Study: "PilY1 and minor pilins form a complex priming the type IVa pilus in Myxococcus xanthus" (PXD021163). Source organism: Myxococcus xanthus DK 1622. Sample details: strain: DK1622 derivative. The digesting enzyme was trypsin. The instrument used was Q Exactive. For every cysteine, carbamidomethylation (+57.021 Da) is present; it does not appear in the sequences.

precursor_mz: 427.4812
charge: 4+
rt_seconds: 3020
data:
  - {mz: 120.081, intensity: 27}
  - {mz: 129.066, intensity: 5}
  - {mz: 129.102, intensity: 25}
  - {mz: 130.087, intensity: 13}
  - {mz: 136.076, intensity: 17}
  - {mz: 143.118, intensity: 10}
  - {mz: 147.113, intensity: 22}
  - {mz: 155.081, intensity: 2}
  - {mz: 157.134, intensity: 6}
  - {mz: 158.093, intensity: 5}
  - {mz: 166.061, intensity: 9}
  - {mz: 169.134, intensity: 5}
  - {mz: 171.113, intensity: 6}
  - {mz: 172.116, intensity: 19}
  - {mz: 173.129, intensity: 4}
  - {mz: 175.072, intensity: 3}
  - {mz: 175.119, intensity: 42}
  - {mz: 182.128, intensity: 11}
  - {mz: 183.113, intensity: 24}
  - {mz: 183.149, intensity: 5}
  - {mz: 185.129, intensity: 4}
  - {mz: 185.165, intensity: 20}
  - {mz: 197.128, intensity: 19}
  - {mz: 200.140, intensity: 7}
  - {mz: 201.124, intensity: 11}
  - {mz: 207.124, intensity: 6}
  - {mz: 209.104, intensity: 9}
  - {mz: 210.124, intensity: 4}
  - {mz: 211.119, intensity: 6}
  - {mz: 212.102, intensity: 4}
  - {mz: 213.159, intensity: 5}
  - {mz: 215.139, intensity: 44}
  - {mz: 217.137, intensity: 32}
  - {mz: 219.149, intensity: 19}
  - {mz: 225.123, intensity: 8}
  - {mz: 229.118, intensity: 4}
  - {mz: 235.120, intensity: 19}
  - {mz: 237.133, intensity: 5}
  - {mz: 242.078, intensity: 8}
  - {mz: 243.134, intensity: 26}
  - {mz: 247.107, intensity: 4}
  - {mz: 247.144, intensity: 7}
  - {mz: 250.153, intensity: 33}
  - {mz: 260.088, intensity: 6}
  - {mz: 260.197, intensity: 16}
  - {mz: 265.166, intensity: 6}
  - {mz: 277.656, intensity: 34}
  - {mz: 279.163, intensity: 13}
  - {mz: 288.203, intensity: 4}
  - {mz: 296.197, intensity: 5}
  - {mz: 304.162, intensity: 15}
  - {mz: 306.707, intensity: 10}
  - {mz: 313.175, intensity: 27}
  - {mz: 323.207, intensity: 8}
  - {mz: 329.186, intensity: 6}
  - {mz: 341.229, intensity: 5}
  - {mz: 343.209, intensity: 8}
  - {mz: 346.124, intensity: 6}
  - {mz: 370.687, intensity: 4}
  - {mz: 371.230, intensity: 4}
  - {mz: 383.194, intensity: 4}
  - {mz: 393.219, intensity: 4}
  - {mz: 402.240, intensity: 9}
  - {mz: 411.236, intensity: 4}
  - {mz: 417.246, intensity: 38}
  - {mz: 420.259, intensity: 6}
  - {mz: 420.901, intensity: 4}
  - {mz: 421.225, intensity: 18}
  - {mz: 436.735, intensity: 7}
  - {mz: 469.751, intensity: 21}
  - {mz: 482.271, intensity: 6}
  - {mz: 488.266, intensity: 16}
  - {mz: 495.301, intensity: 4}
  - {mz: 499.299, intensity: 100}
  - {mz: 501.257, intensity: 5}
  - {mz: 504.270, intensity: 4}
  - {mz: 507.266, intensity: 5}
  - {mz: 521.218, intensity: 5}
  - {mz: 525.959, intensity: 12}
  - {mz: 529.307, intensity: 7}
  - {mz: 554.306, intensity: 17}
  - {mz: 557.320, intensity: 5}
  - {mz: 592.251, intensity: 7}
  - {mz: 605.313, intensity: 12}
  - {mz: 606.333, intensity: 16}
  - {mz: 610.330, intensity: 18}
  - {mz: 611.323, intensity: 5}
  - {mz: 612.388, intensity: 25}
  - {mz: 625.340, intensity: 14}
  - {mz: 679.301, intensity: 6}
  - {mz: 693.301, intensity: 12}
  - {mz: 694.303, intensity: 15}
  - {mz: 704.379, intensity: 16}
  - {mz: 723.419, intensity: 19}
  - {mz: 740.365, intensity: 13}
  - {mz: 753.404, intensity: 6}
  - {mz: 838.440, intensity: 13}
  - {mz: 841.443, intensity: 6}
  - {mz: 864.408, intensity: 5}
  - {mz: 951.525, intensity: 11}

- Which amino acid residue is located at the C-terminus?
  Arginine, written R.

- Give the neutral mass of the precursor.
  By the relation M = (m/z − 1.00728) × 4, M is 1705.896 Da.

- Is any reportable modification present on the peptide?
  No, nothing to report.

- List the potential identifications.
  MLARPGLDLDAHLER
Match probability: 0.99

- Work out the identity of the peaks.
  y1-NH3 = 158.093 | y1 = 175.119 | a2 = 217.137 | y4++ = 277.656 | y2 = 304.162 | y5++ = 313.175 | LAR internal = 341.229 | y6++ = 370.687 | PGLD internal = 383.194 | y3 = 417.246 | y13+++ = 488.266 | y14+++ = 525.959 | y4 = 554.306 | y5 = 625.340 | y6 = 740.365